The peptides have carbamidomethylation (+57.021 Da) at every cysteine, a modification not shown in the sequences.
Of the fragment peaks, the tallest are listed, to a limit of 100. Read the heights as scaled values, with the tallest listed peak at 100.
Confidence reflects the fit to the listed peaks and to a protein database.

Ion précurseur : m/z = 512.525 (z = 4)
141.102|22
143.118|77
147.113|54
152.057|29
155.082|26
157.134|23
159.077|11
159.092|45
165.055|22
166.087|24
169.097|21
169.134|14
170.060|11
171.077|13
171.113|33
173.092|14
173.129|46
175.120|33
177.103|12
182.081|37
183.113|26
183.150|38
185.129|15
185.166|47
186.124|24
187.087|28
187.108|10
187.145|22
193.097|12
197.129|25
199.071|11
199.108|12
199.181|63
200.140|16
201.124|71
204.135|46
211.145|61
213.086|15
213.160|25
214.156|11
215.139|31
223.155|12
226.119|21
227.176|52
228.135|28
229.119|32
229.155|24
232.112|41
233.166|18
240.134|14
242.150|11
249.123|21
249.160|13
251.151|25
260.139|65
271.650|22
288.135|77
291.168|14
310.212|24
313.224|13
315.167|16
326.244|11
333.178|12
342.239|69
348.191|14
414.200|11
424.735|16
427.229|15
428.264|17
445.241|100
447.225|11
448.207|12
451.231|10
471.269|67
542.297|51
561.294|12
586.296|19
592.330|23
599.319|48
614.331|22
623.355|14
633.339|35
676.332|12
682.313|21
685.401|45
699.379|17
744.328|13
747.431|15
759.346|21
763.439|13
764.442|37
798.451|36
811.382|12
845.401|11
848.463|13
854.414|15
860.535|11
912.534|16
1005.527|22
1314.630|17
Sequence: TWLAEHKPLVLCGPPGSGK (99%)
PTMs: only the fixed ones
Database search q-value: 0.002
Protein match: Cytoplasmic dynein 1 heavy chain 1 (Dync1h1, Q9JHU4)
Location: 2581-2599
Precursor neutral mass: 2046.071 Da
Specificity: one end was not made by the enzyme
Fragment assignments: y5 at 445.241, b2 at 288.135, a2 at 260.139, y1 at 147.113, y6 at 542.297, y7 at 599.319, y2 at 204.135, imm W at 159.092, int(PLV) at 310.212, y2-H2O at 186.124, y4-NH3^2 at 166.087, y6^2 at 271.650, y8 at 759.346, y9-H2O at 854.414, y5-H2O at 427.229, y3 at 291.168, y4 at 348.191, int(LVL) at 326.244, int(LAEH) at 451.231, y2-NH3 at 187.108

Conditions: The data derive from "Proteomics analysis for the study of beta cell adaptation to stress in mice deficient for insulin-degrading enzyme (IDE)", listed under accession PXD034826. The sample analysed here came from Mus musculus. Sample conditions: strain: NOD; material: pancreatic islets. Digestion of the proteins employed trypsin. Which instrument? timsTOF. Processing: isotope clusters collapsed and converted to charge 1; other peaks left as measured.